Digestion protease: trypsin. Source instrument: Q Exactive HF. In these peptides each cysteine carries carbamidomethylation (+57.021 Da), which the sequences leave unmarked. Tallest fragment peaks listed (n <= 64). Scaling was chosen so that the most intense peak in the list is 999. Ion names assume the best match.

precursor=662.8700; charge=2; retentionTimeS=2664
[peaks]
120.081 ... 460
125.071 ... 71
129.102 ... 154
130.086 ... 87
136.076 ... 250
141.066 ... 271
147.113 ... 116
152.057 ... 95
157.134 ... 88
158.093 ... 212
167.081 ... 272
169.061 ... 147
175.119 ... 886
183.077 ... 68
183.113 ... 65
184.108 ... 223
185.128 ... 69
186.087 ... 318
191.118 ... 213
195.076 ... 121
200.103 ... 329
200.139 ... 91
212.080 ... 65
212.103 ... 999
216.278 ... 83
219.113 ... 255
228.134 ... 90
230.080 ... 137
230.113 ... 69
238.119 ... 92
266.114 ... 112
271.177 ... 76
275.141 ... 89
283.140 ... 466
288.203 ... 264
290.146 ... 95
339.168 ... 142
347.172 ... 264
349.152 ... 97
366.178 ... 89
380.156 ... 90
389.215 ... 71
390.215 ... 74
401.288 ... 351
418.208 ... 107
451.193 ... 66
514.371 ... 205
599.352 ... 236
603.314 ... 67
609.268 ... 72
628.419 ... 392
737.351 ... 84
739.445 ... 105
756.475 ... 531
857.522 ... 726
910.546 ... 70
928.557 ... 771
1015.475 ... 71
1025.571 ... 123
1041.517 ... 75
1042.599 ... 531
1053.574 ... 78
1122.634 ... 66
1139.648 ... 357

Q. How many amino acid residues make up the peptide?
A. 12 residues.

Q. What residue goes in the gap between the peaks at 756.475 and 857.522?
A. The gap is 101.047, which matches threonine (T), residue mass 101.048.

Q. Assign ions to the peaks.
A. 175.119 [y1] | 288.203 [y2] | 401.288 [y3] | 514.371 [y4] | 628.419 [y5] | 756.475 [y6] | 857.522 [y7] | 928.557 [y8] | 1042.599 [y9] | 1139.648 [y10] | 186.087 [b2] | 283.140 [b3] | 271.177 [y2-17] | 739.445 [y6-17] | 910.546 [y8-18] | 1025.571 [y9-17] | 1122.634 [y10-17] | 169.061 [b2-17] | 266.114 [b3-17] | 380.156 [b4-17] | 451.193 [b5-17] | 158.093 [a2] | 184.108 [NP-28 internal] | 200.139 [NI-28 internal] | 212.103 [NP internal] | 228.134 [NI internal] | 230.113 [TQ internal]

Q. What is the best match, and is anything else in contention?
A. ANPNATQNIIIR (near certain, 99%)

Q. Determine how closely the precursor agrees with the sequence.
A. The calculated m/z comes out at 662.8702, for an error of -0.3 ppm.

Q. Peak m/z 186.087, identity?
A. The identity of the m/z 186.087 peak is b2: the first 2 residues (AN), charge 1+.

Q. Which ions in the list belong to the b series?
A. b2 and b3.